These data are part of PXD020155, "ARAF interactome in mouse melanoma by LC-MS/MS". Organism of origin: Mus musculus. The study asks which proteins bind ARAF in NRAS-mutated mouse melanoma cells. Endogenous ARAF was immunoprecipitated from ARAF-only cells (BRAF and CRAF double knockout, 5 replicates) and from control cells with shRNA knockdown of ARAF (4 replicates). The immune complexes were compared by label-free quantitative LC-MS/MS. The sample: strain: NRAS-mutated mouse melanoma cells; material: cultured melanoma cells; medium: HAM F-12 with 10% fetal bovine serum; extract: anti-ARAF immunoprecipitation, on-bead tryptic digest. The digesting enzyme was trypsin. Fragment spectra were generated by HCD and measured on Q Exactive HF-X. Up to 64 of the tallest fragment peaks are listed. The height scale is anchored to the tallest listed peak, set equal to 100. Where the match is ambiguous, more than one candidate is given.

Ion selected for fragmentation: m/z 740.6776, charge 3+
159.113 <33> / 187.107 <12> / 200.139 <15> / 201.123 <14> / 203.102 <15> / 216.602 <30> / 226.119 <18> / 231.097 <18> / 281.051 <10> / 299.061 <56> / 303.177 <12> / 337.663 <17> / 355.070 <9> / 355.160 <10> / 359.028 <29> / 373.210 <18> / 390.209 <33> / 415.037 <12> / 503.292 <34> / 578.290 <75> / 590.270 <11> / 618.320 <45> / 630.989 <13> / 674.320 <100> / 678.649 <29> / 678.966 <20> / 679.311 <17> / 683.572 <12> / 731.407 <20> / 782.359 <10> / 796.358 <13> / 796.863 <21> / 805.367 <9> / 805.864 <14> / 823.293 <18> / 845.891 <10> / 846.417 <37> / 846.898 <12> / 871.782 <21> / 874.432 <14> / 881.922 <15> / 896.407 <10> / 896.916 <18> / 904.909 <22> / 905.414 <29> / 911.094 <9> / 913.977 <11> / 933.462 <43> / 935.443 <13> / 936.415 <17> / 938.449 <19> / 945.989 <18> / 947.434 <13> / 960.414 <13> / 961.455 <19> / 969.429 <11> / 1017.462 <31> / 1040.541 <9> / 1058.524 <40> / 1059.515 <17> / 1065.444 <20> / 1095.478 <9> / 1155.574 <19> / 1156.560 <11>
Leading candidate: SVPQEEEIMPPSSLPSNNSR and a sodium ion in place of a proton (+21.982 Da), position not fixed by the fragments (0.40)
Fragment annotation: [(159.11, "a2+"), (187.11, "b2+"), (337.66, "y6++"), (355.16, "internal PQE"), (578.29, "y11++"), (674.32, "y6+"), (874.43, "y8+"), (904.91, "y16++"), (905.41, "y16++ 13C"), (960.41, "y17-NH3++"), (961.46, "y9+"), (1017.46, "y18++"), (1058.52, "y10+"), (1065.44, "b9+"), (1155.57, "y11+")]